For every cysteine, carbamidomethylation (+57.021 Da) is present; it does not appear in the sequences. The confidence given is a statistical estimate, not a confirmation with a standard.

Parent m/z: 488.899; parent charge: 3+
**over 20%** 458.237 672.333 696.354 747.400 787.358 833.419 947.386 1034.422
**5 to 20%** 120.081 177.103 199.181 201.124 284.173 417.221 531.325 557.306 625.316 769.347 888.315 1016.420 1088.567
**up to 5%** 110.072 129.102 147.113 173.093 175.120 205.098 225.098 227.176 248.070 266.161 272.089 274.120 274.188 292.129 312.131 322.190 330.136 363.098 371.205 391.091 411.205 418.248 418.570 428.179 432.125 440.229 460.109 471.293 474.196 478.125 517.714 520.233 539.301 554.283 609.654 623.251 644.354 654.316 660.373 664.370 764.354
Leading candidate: LIGFSCDDVSSHK 99%
Formula: C62H97N17O22S | Intensity explained: 66% | Backbone bonds with an ion: 10 of 12 | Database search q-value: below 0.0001 | Measured neutral mass: 1463.675 Da | Residues whose order the peaks leave open: G3-F4
Fragment assignments:
110.072 → H immonium
120.081 → F immonium
129.102 → y_1-H2O
147.113 → y_1
177.103 → y_3-H2O^2+
199.181 → a_2
205.098 → int GF
225.098 → int SH
227.176 → b_2
248.070 → int SC
266.161 → y_2-H2O
274.120 → int GFS-H2O
284.173 → y_2
292.129 → int GFS
312.131 → int SSH
363.098 → int SCD
371.205 → y_3
391.091 → int CDD
440.229 → y_4-H2O
458.237 → y_4
474.196 → y_8^2+
478.125 → int SCDD
517.714 → y_9^2+
557.306 → y_5
654.316 → y_6-H2O
672.333 → y_6
769.347 → y_7-H2O
787.358 → y_7
947.386 → y_8
1016.420 → y_9-H2O
1034.422 → y_9

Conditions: Organisms in this study: Homo sapiens and Toxoplasma gondii RH. The sample: strain: RH AP2XII-1 mAID / AP2XI-2 mAID; material: infected human foreskin fibroblast cells; genotype: AP2XII-1 and AP2XI-2 conditional double knockdown (auxin-inducible degron); treatment: indole-3-acetic acid (AP2 depletion); time: 48 h; medium: DMEM with 10% fetal bovine serum. The protease here was trypsin. Spectra from Q Exactive HF.